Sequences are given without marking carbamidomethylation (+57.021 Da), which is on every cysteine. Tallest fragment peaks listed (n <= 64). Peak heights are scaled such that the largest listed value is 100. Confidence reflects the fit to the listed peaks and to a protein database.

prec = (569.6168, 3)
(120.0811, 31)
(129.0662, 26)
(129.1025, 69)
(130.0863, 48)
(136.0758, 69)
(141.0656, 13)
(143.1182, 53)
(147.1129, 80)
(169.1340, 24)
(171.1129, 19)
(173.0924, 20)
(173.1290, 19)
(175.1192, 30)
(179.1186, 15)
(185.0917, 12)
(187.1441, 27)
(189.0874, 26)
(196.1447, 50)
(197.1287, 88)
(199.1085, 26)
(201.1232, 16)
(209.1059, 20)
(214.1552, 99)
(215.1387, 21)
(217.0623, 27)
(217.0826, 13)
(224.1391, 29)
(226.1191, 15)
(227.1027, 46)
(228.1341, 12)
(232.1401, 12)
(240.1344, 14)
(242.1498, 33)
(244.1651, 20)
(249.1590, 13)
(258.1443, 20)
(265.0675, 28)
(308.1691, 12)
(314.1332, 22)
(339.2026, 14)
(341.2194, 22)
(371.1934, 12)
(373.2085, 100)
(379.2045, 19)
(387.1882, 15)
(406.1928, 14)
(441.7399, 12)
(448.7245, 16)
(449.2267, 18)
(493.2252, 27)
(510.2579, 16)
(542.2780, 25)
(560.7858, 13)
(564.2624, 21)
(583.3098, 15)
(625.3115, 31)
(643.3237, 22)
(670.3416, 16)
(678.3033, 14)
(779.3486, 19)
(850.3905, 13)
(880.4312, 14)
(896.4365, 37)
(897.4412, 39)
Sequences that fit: {"HAGLYTLTATNASGSDK": "99%"}
PTMs: none | Formula: C72H115N21O27 | Calculated mass: 1705.8271 Da | Precursor mass error: +0.8 ppm | Backbone bonds with an ion: 11 of 16 | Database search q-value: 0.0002 | From protein: Twitchin (unc-22, Q23551) | Organism: Caenorhabditis elegans
Fragment matches: 129.10 -> y1-H2O, 130.09 -> y1-NH3, 136.08 -> Y immonium, 147.11 -> y1, 209.11 -> b2, 242.15 -> int AGL, 379.20 -> b4, 406.19 -> y4, 493.23 -> y5, 542.28 -> b5, 564.26 -> y6, 625.31 -> b6-H2O, 643.32 -> b6, 678.30 -> y7, 779.35 -> y8, 850.39 -> y9

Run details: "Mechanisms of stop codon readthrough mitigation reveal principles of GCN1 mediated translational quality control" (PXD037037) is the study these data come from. Organisms in this study: Caenorhabditis elegans and Homo sapiens. Digest: trypsin. Mass spectrometer Q Exactive HF, fragmentation HCD.